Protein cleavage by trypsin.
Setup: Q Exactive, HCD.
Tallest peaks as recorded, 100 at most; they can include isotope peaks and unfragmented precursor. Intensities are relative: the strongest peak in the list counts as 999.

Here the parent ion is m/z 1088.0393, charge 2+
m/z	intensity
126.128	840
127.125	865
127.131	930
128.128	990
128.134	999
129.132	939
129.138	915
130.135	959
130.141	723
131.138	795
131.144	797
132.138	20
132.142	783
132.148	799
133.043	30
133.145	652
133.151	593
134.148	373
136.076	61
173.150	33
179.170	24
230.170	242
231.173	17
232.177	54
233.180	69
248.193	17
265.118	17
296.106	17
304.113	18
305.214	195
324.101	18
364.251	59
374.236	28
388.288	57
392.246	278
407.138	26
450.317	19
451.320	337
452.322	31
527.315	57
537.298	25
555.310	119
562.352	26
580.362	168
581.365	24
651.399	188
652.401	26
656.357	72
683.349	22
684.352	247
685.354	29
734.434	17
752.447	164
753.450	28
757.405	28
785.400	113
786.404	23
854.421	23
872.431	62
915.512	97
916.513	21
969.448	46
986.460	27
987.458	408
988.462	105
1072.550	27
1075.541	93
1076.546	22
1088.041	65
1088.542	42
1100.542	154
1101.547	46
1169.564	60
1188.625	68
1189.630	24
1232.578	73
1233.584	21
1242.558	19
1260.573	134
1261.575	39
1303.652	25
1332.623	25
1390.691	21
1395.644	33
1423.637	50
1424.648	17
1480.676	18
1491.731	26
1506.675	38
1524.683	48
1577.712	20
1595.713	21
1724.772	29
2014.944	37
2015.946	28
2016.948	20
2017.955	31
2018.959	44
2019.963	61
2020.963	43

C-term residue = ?
Lysine, written K.

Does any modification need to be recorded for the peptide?
Reportable modification: yes; a TMTpro tag on the N-terminus, carbamidomethylation on C8 and a TMTpro tag on K13.

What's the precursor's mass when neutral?
2174.064 Da, found by subtracting 1.00728 from the m/z and multiplying the difference by 2.

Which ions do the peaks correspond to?
y1 at 451.32; y2 at 580.36; y3 at 651.40; y4 at 752.45; y5 at 915.51; y6 at 1075.54; y7 at 1188.63; y8 at 1303.65; y9 at 1390.69; y10 at 1491.73; b1 at 392.25; b2 at 555.31; b3 at 684.35; b4 at 785.40; b5 at 872.43; b6 at 987.46; b7 at 1100.54; b8 at 1260.57; b9 at 1423.64; b10 at 1524.68; b11 at 1595.71; b12 at 1724.77; y2-H2O at 562.35; y4-H2O at 734.43; b2-H2O at 537.30; b5-H2O at 854.42; b6-H2O at 969.45; b8-H2O at 1242.56; b10-H2O at 1506.68; b11-H2O at 1577.71; a1 at 364.25; a2 at 527.32; a3 at 656.36; a4 at 757.41; a7 at 1072.55; a8 at 1232.58; a9 at 1395.64; precursor²⁺ at 1088.04; YT internal at 265.12; C(+57.02)Y-CO internal at 296.11; TSD internal at 304.11; C(+57.02)Y internal at 324.10; Imm-C(cam) at 133.04; Imm-Y at 136.08; cleaved tag at 305.21; tag reporter at 126.13; tag reporter at 127.13; tag reporter at 127.13; tag reporter at 128.13; tag reporter at 128.13; tag reporter at 129.13; tag reporter at 129.14; tag reporter at 130.14; tag reporter at 130.14; tag reporter at 131.14; tag reporter at 131.14; tag reporter at 132.14; tag reporter at 132.14; tag reporter at 132.15; tag reporter at 133.15; tag reporter at 133.15; tag reporter at 134.15; y1 13C at 452.32; y2 13C at 581.37; y3 13C at 652.40; b3 13C at 685.35; y4 13C at 753.45; b4 13C at 786.40; y5 13C at 916.51; b6 13C at 988.46; y6 13C at 1076.55; precursor²⁺ 13C at 1088.54; b7 13C at 1101.55; y7 13C at 1189.63; a8 13C at 1233.58; b8 13C at 1261.58; b9 13C at 1424.65

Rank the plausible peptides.
(+304.21)-SYETSDLC(+57.02)YTAEK(+304.21)
Match confidence: firm

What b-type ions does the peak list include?
b1, b2, b3, b4, b5, b6, b7, b8, b9, b10, b11 and b12.

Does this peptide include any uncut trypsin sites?
Zero missed sites.

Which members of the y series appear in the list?
y1, y2, y3, y4, y5, y6, y7, y8, y9 and y10.

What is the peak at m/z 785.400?
m/z 785.400 is b4: the first 4 residues (SYET), charge 1+.